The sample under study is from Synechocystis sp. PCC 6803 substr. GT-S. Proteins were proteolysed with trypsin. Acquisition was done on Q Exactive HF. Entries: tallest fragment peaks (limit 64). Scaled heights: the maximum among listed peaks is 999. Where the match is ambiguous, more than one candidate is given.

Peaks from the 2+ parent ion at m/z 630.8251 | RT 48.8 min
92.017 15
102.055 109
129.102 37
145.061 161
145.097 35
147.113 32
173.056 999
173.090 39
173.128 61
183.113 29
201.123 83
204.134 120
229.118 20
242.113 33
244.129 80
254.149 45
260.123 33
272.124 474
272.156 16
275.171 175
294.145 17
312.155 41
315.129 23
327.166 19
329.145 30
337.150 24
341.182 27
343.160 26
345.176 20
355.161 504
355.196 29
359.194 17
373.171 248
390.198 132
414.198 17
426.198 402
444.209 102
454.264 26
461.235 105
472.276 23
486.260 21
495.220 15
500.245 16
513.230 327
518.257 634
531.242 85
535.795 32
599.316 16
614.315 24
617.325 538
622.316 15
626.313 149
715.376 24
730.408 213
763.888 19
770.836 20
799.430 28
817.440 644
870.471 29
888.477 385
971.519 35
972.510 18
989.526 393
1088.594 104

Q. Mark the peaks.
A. 147.113 is y1, 204.134 is y2, 275.171 is y3, 390.198 is y4, 461.235 is y5, 518.257 is y6, 617.325 is y7, 730.408 is y8, 817.440 is y9, 888.477 is y10, 989.526 is y11, 1088.594 is y12, 173.056 is b1, 272.124 is b2, 373.171 is b3, 444.209 is b4, 531.242 is b5, 129.102 is y1-H2O, 500.245 is y6-H2O, 599.316 is y7-H2O, 799.430 is y9-H2O, 870.471 is y10-H2O, 971.519 is y11-H2O, 486.260 is y11-H2O(2+), 535.795 is y12-H2O(2+), 355.161 is b3-H2O, 426.198 is b4-H2O, 513.230 is b5-H2O, 626.313 is b6-H2O, 145.061 is a1, 244.129 is a2, 345.176 is a3, 622.316 is p-NH3(2+), 145.097 is internal TA-CO, 173.090 is internal TA, 173.128 is internal VT-CO, 183.113 is internal VT-H2O, 201.123 is internal VT, 242.113 is internal TAS-H2O, 260.123 is internal TAS, 315.129 is internal GADA, 343.160 is internal VGAD, 359.194 is internal VTAS, 102.055 is imm. E

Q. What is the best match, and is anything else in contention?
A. (carb)-EVTASLVGADAGK
Est. probability: 0.90
Other possibilities: none

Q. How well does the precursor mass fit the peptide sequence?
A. A theoretical m/z of 630.8251 puts the error at -0.1 ppm.